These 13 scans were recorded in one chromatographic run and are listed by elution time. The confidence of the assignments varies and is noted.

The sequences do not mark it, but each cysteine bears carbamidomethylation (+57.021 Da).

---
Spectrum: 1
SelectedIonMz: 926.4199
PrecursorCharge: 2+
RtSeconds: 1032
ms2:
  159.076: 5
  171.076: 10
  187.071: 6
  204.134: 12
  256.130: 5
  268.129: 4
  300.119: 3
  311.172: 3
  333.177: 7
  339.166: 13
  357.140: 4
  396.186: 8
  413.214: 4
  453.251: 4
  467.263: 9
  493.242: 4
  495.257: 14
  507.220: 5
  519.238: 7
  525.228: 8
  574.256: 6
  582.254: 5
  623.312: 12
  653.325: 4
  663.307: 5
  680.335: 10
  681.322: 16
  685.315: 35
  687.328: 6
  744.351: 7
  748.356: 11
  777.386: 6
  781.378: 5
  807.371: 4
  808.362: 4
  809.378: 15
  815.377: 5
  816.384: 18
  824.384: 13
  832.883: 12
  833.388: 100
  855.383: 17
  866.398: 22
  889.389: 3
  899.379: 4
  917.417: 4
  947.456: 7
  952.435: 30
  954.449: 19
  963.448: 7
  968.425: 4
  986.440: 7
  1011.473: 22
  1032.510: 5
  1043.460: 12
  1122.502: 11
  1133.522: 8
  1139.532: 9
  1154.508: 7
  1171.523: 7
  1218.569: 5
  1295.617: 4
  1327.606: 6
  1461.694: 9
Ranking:
1) GEP(ox)GPAGVQGP(ox)P(ox)GP(ox)AGEEGK [0.75]
2) anything else [0.25]
Peak annotations:
y(2): 204.134
y(3): 333.177
y(5): 519.238
y(10): 986.440
y(11): 1043.460
y(12): 1171.523
y(14): 1327.606
y(16)^2+: 748.356
y(18)^2+: 833.388
b(2): 187.071
b(3): 300.119
b(4): 357.140
b(6): 525.228
b(7): 582.254
b(8): 681.322
b(9): 809.378
b(10): 866.398
y(7)-H2O: 685.315
y(9)-H2O: 855.383
y(10)-H2O: 968.425
y(18)-H2O^2+: 824.384
y(19)-NH3^2+: 889.389
b(6)-H2O: 507.220
b(8)-H2O: 663.307
a(2): 159.076
a(8): 653.325
a(9): 781.378
p-H2O^2+: 917.417
internal P(ox)G: 171.076
internal P(ox)GP: 268.129
internal P(ox)GPA: 339.166
internal P(ox)GPAG: 396.186
internal P(ox)GPAGV: 495.257

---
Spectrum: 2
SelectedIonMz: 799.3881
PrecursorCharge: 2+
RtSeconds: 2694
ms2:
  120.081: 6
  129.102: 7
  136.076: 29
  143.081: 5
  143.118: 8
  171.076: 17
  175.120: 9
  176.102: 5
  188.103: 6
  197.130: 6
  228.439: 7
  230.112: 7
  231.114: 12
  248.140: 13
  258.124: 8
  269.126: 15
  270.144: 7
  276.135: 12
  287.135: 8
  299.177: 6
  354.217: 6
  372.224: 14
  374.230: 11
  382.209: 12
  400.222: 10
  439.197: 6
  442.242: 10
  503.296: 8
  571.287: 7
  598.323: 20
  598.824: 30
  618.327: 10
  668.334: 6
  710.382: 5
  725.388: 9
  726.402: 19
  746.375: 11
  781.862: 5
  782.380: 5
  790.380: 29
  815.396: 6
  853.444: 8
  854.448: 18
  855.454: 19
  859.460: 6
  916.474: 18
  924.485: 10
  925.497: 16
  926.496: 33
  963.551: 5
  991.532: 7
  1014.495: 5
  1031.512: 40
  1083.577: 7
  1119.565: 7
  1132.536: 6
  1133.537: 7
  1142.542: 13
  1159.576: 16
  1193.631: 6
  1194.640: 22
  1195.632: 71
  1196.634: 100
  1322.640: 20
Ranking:
1) QFYQN(deam)GLQDTNLR [0.90]
Peak annotations:
y(1): 175.120
y(4): 503.296
y(5): 618.327
y(6): 746.375
y(7): 859.460
y(8): 916.474
y(9): 1031.512
y(10): 1159.576
y(11): 1322.640
b(2): 276.135
b(3): 439.197
y(9)-NH3: 1014.495
y(10)-NH3: 1142.542
y(10)-H2O^2+: 571.287
b(2)-H2O: 258.124
a(2): 248.140
p-H2O^2+: 790.380
imm. F: 120.081
imm. Y: 136.076

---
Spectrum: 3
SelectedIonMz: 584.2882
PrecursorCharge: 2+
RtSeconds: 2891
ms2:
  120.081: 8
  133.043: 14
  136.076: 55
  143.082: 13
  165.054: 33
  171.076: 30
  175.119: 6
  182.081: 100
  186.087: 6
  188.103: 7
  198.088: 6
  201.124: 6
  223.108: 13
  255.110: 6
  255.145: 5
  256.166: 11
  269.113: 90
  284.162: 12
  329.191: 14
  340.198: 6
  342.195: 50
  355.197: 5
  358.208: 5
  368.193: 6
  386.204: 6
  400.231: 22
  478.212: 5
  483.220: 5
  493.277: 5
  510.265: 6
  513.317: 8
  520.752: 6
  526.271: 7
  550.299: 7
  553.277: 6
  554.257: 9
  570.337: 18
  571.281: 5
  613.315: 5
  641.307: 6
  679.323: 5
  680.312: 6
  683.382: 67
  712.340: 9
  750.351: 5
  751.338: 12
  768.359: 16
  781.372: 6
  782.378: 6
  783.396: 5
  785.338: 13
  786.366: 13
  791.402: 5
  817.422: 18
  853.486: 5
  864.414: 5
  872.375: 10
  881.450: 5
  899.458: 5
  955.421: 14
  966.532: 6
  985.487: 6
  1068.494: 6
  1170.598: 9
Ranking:
1) GGTGLNAGSALSY [0.85]
2) anything else [0.15]
Peak annotations:
y(1): 182.081
y(2): 269.113
y(8): 782.378
b(5): 386.204
b(7): 571.281
b(10): 786.366
b(11): 899.458
b(3)-H2O: 198.088
b(4)-H2O: 255.110
b(5)-H2O: 368.193
b(6)-NH3: 483.220
b(7)-H2O: 553.277
b(7)-NH3: 554.257
b(10)-H2O: 768.359
b(11)-H2O: 881.450
a(3): 188.103
a(5): 358.208
imm. Y: 136.076

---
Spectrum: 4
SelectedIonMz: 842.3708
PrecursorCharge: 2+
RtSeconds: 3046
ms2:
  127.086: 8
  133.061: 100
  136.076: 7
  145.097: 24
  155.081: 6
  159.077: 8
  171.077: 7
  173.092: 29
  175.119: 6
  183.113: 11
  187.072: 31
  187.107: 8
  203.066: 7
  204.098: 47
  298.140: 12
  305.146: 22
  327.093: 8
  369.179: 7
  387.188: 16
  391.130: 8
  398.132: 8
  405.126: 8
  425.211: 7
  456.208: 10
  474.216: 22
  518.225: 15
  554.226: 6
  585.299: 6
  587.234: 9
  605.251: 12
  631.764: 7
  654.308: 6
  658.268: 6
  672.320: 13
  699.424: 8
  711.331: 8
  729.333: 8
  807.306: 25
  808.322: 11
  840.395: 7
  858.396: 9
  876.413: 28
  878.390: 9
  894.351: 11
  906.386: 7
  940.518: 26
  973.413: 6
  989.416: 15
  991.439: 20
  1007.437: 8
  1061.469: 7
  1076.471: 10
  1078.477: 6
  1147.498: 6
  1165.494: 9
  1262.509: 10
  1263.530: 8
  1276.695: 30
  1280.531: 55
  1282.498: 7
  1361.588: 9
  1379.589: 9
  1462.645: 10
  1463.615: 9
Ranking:
1) TGLDSPTGFDSSDVTAN [0.99]
Peak annotations:
y(1): 133.061
y(2): 204.098
y(3): 305.146
y(8): 808.322
b(2): 159.077
b(4): 387.188
b(5): 474.216
b(7): 672.320
b(8): 729.333
b(9): 876.413
b(10): 991.439
b(11): 1078.477
b(12): 1165.494
b(13): 1280.531
b(14): 1379.589
y(2)-NH3: 187.072
b(4)-H2O: 369.179
b(5)-H2O: 456.208
b(7)-H2O: 654.308
b(8)-H2O: 711.331
b(9)-H2O: 858.396
b(10)-H2O: 973.413
b(12)-H2O: 1147.498
b(13)-H2O: 1262.509
b(14)-H2O: 1361.588
b(15)-H2O: 1462.645
internal TA-CO: 145.097
internal TA-H2O: 155.081
internal TA: 173.092
internal DS: 203.066
internal DSSD: 405.126
internal PTGFD: 518.225

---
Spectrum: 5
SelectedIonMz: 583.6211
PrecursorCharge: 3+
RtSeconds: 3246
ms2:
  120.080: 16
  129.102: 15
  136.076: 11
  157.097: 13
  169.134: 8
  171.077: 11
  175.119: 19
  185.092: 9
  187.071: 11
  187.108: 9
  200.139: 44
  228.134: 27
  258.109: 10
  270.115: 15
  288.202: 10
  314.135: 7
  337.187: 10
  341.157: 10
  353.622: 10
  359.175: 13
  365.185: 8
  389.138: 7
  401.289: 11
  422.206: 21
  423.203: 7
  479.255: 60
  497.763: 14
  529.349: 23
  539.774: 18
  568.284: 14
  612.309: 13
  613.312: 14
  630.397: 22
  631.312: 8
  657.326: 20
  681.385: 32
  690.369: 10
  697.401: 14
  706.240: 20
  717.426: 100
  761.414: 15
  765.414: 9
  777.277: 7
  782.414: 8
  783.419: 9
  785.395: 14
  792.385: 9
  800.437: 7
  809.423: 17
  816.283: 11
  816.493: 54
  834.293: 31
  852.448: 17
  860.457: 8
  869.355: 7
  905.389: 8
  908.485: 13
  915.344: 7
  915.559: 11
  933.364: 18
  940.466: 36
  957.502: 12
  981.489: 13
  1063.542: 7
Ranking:
1) N(deam)GQEEM(ox)AGVVSTQLIR [0.95]
Peak annotations:
y(1): 175.119
y(2): 288.202
y(3): 401.289
y(4): 529.349
y(5): 630.397
y(6): 717.426
y(7): 816.493
y(8): 915.559
b(6): 706.240
b(7): 777.277
b(8): 834.293
b(9): 933.364
b(8)-H2O: 816.283
b(9)-H2O: 915.344
internal AGV: 228.134

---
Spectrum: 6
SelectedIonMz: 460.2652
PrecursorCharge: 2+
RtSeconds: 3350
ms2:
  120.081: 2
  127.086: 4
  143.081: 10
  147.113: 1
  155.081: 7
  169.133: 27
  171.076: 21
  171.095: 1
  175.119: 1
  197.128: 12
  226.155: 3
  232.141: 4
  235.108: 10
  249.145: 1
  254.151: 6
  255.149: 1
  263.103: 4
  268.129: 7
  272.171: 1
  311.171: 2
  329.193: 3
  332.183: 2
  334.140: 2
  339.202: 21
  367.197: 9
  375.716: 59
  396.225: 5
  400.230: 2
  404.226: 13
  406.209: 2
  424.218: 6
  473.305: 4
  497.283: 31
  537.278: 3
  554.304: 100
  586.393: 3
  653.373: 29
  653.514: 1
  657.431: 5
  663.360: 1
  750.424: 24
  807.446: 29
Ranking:
1) PGPIGPAGPR at M+1 [0.90]
Peak annotations:
y(1): 175.119
y(2): 272.171
y(3): 329.193
y(4): 400.230
y(5): 497.283
y(5)^2+: 249.145
y(6): 554.304
b(2): 155.081
y(6)-NH3: 537.278
b(5)-H2O: 404.226
a(2): 127.086
internal IGPA: 339.202

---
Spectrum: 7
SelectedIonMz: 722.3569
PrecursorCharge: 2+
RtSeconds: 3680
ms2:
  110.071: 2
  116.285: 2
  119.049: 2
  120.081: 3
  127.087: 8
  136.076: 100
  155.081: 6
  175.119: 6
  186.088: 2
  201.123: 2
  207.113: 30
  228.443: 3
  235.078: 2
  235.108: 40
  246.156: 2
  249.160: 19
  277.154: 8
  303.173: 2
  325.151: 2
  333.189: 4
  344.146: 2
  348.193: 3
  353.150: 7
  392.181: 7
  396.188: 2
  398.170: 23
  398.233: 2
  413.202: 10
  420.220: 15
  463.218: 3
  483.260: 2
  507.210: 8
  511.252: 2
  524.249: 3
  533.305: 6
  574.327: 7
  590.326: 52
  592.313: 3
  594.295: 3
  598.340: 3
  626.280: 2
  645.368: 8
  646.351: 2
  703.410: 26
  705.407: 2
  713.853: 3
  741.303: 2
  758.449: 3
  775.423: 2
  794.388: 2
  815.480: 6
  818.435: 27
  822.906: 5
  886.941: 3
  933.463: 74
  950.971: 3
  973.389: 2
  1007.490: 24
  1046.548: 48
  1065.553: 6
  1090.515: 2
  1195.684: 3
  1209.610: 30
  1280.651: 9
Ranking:
1) YAYLN(deam)DIGISSAR [0.99]
Peak annotations:
y(1): 175.119
y(2): 246.156
y(3): 333.189
y(4): 420.220
y(5): 533.305
y(6): 590.326
y(7): 703.410
y(8): 818.435
y(9): 933.463
y(10): 1046.548
y(11): 1209.610
y(12): 1280.651
b(2): 235.108
b(3): 398.170
b(4): 511.252
b(5): 626.280
b(6): 741.303
a(2): 207.113
a(4): 483.260
internal IS: 201.123
internal YL-CO: 249.160
internal YL: 277.154
internal LN(deam)D: 344.146
internal AYL: 348.193
internal YLN(deam): 392.181
internal AYLN(deam): 463.218
internal YLN(deam)D: 507.210
imm. Y: 136.076

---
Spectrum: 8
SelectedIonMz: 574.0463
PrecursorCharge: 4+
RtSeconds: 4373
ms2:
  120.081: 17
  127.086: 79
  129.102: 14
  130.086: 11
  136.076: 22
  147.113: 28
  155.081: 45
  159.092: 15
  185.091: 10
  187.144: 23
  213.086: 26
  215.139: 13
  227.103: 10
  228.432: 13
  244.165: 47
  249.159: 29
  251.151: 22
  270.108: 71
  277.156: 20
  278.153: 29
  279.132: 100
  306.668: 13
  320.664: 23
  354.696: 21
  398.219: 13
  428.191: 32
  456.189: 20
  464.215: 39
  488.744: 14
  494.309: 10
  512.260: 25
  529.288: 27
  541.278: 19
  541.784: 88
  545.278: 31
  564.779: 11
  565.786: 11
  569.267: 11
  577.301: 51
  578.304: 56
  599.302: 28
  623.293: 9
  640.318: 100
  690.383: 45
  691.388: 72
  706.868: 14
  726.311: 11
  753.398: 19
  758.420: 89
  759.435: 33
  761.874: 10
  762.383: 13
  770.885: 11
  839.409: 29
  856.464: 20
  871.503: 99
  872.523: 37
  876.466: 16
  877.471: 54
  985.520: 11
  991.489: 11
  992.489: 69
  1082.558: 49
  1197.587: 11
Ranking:
1) LHFNQIETLDPESFQHLPK [0.99]
Peak annotations:
y(1): 147.113
y(2): 244.165
y(4): 494.309
y(7): 856.464
y(8): 985.520
y(9): 1082.558
y(9)^2+: 541.784
y(10): 1197.587
y(10)^2+: 599.302
y(13)^2+: 770.885
b(2): 251.151
b(3): 398.219
b(4): 512.260
b(5): 640.318
b(5)^2+: 320.664
b(6): 753.398
y(1)-H2O: 129.102
y(1)-NH3: 130.086
y(13)-H2O^2+: 761.874
b(5)-NH3: 623.293
imm. F: 120.081

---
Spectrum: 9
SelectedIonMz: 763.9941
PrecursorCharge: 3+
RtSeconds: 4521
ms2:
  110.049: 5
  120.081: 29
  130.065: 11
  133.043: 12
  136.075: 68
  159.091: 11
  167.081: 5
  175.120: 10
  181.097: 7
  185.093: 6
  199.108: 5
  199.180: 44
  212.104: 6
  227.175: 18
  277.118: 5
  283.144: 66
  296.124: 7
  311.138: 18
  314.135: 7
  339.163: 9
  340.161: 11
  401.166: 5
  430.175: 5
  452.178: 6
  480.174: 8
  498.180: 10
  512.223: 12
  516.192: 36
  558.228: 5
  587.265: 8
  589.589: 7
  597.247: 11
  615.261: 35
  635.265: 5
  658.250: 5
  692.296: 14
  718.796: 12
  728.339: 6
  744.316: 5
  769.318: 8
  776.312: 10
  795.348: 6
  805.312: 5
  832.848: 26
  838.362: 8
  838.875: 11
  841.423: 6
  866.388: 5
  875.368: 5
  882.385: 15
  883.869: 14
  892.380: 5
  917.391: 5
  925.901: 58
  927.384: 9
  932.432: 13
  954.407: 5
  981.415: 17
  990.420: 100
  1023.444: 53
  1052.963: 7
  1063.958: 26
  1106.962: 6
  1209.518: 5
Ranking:
1) YFESVLDREW(diox)QFYCCR [0.85]
2) anything else [0.15]
Peak annotations:
y(1): 175.120
y(4): 658.250
y(5): 805.312
y(9)^2+: 718.796
y(10)^2+: 776.312
y(11)^2+: 832.848
y(12)^2+: 882.385
y(13)^2+: 925.901
y(14)^2+: 990.420
y(15)^2+: 1063.958
b(2): 311.138
y(13)-NH3^2+: 917.391
y(14)-H2O^2+: 981.415
a(2): 283.144
internal FE: 277.118
imm. F: 120.081
imm. C(cam): 133.043
imm. Y: 136.075
imm. W: 159.091

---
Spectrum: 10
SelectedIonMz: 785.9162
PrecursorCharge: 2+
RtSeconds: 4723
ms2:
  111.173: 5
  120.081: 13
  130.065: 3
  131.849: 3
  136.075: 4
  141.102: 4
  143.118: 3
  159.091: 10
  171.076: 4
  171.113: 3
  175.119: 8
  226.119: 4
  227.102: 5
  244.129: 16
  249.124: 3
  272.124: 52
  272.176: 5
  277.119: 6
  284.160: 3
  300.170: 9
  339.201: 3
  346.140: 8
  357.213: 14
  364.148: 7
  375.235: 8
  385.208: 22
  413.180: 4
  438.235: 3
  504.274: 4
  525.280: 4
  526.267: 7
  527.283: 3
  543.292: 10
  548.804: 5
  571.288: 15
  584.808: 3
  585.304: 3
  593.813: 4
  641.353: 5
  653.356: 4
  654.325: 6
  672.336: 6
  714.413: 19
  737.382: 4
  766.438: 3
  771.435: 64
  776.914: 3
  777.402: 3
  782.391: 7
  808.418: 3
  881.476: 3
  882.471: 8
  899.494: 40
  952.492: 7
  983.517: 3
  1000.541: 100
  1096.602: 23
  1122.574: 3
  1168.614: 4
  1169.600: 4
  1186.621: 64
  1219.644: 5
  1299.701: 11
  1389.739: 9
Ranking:
1) N(deam)GVLWTQGPLETVR [0.98]
Peak annotations:
y(1): 175.119
y(3): 375.235
y(4): 504.274
y(6): 714.413
y(7): 771.435
y(8): 899.494
y(9): 1000.541
y(10): 1186.621
y(10)^2+: 593.813
y(11): 1299.701
b(3): 272.124
b(4): 385.208
b(5): 571.288
b(6): 672.336
y(8)-H2O: 881.476
y(8)-NH3: 882.471
y(9)-NH3: 983.517
y(10)-H2O: 1168.614
y(10)-NH3: 1169.600
y(10)-H2O^2+: 584.808
y(10)-NH3^2+: 585.304
y(11)-H2O^2+: 641.353
b(6)-H2O: 654.325
a(3): 244.129
a(4): 357.213
a(5): 543.292
p-H2O^2+: 776.914
p-NH3^2+: 777.402
internal LW-CO: 272.176
internal LW: 300.170
imm. W: 159.091

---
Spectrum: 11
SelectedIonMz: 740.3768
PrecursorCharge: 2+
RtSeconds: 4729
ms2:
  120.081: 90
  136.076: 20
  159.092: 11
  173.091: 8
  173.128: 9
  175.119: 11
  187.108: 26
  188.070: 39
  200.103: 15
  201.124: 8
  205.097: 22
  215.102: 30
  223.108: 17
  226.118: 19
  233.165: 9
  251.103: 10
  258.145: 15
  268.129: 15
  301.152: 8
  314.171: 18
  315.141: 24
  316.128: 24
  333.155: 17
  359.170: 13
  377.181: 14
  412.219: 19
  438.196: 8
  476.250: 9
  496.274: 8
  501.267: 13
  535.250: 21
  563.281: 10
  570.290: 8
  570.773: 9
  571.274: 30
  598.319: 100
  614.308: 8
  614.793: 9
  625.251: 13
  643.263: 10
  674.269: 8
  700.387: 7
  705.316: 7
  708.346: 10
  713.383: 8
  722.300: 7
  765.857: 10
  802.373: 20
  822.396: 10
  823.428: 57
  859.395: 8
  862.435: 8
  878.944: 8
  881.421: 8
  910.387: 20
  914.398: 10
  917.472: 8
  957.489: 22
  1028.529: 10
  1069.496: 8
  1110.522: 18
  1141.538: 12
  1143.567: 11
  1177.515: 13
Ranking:
1) FTQVSPTTLTAQW [0.95]
Peak annotations:
y(1): 205.097
y(2): 333.155
y(8): 917.472
b(3): 377.181
b(4): 476.250
b(5): 563.281
b(8): 862.435
y(2)-NH3: 316.128
b(3)-H2O: 359.170
internal TAQ: 301.152
internal QVSP: 412.219
imm. F: 120.081
imm. W: 159.092

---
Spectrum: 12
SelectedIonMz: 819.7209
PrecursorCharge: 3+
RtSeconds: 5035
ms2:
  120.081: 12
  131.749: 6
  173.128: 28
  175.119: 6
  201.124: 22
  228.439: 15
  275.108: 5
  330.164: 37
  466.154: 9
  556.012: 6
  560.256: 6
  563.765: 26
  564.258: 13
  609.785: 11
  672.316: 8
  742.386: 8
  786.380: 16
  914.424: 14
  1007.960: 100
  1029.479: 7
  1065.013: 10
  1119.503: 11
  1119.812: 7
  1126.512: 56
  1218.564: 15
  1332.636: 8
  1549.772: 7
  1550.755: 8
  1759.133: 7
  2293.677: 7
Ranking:
1) SLEIPGSSDPNVIPDGDFSSFVR with a sodium ion in place of a proton (+21.982 Da); the site is not settled [0.90]
Peak annotations:
y(1): 175.119
y(6): 742.386
y(8): 914.424
y(9): 1029.479
y(10): 1126.512
y(10)^2+: 563.765
y(14): 1549.772
y(19)^2+: 1007.960
b(2): 201.124
b(3): 330.164
b(11): 1119.503
b(12): 1218.564
a(2): 173.128
internal PGSSD(na): 466.154
imm. F: 120.081

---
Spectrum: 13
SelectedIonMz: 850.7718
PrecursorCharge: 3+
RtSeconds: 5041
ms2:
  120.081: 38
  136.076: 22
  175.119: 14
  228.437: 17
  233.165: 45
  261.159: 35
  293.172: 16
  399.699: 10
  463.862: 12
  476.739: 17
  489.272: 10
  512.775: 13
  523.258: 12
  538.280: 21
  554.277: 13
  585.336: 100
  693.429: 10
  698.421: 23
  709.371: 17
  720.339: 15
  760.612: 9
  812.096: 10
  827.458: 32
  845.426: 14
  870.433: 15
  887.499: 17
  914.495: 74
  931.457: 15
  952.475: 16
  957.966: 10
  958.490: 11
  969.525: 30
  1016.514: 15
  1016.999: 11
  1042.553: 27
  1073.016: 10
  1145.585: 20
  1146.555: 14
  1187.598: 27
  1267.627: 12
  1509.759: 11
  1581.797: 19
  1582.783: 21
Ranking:
1) LFFDLPHVPEAGGGAQSELPLAER [0.90]
Peak annotations:
y(1): 175.119
y(5): 585.336
y(5)^2+: 293.172
y(6): 698.421
y(7): 827.458
y(8): 914.495
y(9): 1042.553
y(16): 1581.797
y(22)^2+: 1145.585
b(2): 261.159
b(4): 523.258
b(8): 969.525
y(9)-H2O^2+: 512.775
y(13)-NH3: 1267.627
a(2): 233.165
imm. F: 120.081

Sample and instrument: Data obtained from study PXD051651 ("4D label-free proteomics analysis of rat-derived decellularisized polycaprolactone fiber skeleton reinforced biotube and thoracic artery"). This sample is of Rattus norvegicus origin. Enzyme: trypsin. Fragment spectra were generated by HCD and measured on Orbitrap Fusion.